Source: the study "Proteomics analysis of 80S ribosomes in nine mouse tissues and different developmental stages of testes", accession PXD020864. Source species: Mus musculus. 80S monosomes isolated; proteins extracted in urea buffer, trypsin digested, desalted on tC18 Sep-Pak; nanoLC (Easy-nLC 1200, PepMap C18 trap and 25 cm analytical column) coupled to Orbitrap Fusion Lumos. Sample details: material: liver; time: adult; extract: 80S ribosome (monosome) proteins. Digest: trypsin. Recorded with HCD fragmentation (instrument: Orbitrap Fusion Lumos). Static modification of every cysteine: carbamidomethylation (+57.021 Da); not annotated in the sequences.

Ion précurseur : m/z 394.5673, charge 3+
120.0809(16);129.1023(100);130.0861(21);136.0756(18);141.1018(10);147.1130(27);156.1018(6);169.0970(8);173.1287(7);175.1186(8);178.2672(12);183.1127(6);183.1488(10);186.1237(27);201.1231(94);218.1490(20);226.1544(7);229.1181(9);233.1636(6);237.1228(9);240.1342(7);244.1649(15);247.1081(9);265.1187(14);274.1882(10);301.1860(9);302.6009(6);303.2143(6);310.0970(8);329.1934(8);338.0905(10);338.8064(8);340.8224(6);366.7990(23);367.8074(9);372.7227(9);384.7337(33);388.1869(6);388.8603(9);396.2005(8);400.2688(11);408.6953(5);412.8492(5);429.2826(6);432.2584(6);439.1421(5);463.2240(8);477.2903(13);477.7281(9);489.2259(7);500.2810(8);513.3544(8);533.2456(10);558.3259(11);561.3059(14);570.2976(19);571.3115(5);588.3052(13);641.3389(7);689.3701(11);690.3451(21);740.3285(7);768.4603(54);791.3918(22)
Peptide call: DIGKPIEKGPK (confidence 99%)
Modified residues: none
Calculated mass: 1180.6816 Da
Matched intensity: 44%
Cleavages seen: 7 of 10
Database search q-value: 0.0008
Protein's organism: Mus musculus
Assignments: 147.1130 [y1]; 244.1649 [y2]; 301.1860 [y3]; 429.2826 [y4]; 558.3259 [y5]; 768.4603 [y7]; 384.7337 [y7(2+)]; 477.2903 [y9(2+)]; 229.1181 [b2]; 129.1023 [y1-H2O]; 130.0861 [y1-NH3]; 226.1544 [y2-H2O]; 432.2584 [b8-H2O(2+)]; 201.1231 [a2]